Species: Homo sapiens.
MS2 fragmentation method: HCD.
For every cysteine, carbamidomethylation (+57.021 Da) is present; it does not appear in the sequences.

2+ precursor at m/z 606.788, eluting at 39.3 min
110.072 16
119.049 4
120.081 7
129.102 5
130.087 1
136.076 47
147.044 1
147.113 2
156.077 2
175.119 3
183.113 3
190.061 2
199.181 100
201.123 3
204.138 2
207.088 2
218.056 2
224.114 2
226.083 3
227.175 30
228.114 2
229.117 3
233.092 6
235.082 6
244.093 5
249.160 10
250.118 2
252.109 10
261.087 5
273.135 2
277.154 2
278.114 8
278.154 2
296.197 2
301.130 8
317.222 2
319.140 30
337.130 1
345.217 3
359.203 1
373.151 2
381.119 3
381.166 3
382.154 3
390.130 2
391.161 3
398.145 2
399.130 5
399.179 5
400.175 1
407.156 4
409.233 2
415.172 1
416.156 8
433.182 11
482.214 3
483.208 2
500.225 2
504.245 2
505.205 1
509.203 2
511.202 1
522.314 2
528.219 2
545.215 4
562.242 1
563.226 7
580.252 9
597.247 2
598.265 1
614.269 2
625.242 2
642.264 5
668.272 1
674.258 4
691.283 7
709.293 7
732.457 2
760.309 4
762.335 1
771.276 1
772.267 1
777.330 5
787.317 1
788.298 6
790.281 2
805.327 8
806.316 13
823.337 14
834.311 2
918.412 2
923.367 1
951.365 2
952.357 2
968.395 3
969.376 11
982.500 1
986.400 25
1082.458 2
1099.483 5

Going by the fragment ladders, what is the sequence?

Since the precursor at m/z 606.788 has charge 2+, its neutral mass is 1211.561 Da.

The y ions, taken from the C-terminus, build up from water plus a proton (19.018):
y2 319.140: +300.122 = a gap consistent with H + Y, or N + W
y3 433.182: +114.042 = N
y4 580.252: +147.070 = F
y5 709.293: +129.041 = E
y6 823.337: +114.044 = N
y7 986.400: +163.063 = Y
y8 1099.483: +113.083 = L/I
Going from the last y ion to the whole peptide (MH+): 113.09 = L/I

Result: LLYNEFN<gap 300.122>, incomplete where a mass is shown. I and L are not distinguished.

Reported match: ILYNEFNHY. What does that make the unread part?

- HY: calculated 300.122, observed 300.122
Its calculated mass is 1211.561 Da, and the precursor gives 1211.561.

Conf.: 99%
Marked peaks: 110.07 = imm. H; 120.08 = imm. F; 136.08 = imm. Y; 199.18 = a_2; 224.11 = internal-NH-CO; 226.08 = internal-NE-H2O; 227.18 = b_2; 244.09 = internal-NE; 249.16 = internal-LY-CO; 250.12 = internal-YN-CO; 252.11 = internal-NH; 277.15 = internal-LY; 278.11 = internal-YN; 301.13 = y_2-H2O; 319.14 = y_2; 373.15 = internal-NEF-H2O; 391.16 = internal-NEF; 399.18 = internal-FNH; 407.16 = internal-YNE; 415.17 = y_3-H2O; 416.16 = y_3-NH3; 433.18 = y_3; 505.21 = internal-NEFN; 528.22 = internal-EFNH; 562.24 = y_4-H2O; 563.23 = y_4-NH3; 580.25 = y_4; 691.28 = y_5-H2O; 709.29 = y_5; 805.33 = y_6-H2O; 806.32 = y_6-NH3; 823.34 = y_6; 968.40 = y_7-H2O; 969.38 = y_7-NH3; 986.40 = y_7; 1082.46 = y_8-NH3; 1099.48 = y_8